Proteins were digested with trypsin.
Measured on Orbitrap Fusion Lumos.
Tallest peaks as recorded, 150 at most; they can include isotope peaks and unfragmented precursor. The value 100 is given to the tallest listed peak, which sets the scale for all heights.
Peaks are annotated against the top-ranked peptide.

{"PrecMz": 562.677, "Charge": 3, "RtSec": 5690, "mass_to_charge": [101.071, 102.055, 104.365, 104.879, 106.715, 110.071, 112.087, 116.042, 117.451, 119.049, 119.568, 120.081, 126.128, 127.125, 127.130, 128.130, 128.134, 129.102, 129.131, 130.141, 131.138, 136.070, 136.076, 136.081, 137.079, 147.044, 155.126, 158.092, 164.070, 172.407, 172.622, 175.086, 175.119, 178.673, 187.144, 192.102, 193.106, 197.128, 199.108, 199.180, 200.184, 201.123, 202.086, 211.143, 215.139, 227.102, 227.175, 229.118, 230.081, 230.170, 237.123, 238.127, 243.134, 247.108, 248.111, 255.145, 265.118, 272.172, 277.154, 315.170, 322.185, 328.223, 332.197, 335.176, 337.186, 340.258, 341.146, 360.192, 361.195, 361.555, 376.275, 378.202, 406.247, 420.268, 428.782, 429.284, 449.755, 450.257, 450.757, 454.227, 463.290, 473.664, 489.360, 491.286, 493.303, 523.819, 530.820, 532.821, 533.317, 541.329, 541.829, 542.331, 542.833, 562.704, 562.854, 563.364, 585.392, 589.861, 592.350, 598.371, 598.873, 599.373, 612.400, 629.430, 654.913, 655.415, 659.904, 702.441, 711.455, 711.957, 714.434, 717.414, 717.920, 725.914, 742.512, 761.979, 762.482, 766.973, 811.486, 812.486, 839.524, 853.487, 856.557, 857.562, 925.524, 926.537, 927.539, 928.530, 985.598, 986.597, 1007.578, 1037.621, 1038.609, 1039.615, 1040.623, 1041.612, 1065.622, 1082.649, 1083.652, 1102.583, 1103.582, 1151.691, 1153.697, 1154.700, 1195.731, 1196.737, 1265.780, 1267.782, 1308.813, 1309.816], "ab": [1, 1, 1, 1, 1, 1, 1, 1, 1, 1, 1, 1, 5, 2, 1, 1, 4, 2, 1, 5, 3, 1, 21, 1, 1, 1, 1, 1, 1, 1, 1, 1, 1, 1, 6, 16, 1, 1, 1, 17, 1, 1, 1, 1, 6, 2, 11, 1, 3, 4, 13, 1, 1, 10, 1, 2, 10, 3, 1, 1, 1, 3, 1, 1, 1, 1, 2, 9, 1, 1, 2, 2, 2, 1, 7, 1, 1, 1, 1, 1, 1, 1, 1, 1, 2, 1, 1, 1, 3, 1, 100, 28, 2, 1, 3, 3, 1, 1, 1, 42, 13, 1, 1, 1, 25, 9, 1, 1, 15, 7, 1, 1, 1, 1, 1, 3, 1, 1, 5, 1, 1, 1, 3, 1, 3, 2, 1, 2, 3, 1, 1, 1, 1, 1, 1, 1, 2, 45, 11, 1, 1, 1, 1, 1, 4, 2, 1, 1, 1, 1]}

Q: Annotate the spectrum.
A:
  175.119 y1 +R
  272.172 y2 +P
  629.430 y3 +K[TMT6plex]
  742.512 y4 +L
  856.557 y5 +N
  428.782 y5²⁺
  985.598 y6 +E
  493.303 y6²⁺
  1082.649 y7 +P
  541.829 y7²⁺
  1195.731 y8 +I
  598.371 y8²⁺
  1308.813 y9 +I
  654.913 y9²⁺
  711.455 y10²⁺ +I
  761.979 y11²⁺ +T
  265.118 b2 +YT
  378.202 b3 +I
  491.286 b4 +I
  158.092 y1-NH3
  255.145 y2-NH3
  612.400 y3-NH3
  839.524 y5-NH3
  420.268 y5-NH3²⁺
  1065.622 y7-NH3
  532.821 y7-H2O²⁺
  533.317 y7-NH3²⁺
  589.861 y8-NH3²⁺
  247.108 b2-H2O
  360.192 b3-H2O
  237.123 a2
  463.290 a4
  187.144 int TI-CO
  197.128 int TI-H2O
  199.108 int PE-CO
  199.180 int II-CO
  211.143 int IP
  215.139 int TI
  227.102 int PE
  227.175 int II
  328.223 int TII
  340.258 int III
  341.146 int PEN
  454.227 int IPEN
  585.392 int NLK[TMT6plex]
  714.434 int ENLK[TMT6plex]
  811.486 int PENLK[TMT6plex]
  102.055 immonium E
  112.087 immonium R-NH3
  136.076 immonium Y
  230.170 tag ion
  126.128 tag reporter
  127.125 tag reporter
  127.130 tag reporter
  128.130 tag reporter
  128.134 tag reporter
  129.131 tag reporter
  130.141 tag reporter
  131.138 tag reporter
  137.079 immonium Y 13C
  200.184 int II-CO 13C
  238.127 a2 13C
  248.111 b2-H2O 13C
  361.195 b3-H2O 13C
  429.284 y5²⁺ 13C
  542.331 y7²⁺ 13C
  542.833 y7²⁺ 13C2
  598.873 y8²⁺ 13C
  599.373 y8²⁺ 13C2
  655.415 y9²⁺ 13C
  711.957 y10²⁺ 13C
  762.482 y11²⁺ 13C
  812.486 int PENLK[TMT6plex] 13C
  857.562 y5 13C
  986.597 y6 13C
  1083.652 y7 13C
  1196.737 y8 13C
  1309.816 y9 13C

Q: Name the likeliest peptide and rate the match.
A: YTIIIPENLK[TMT6plex]PR, 99%

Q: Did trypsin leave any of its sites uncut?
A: None present.

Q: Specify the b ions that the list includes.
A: b2, b3 and b4.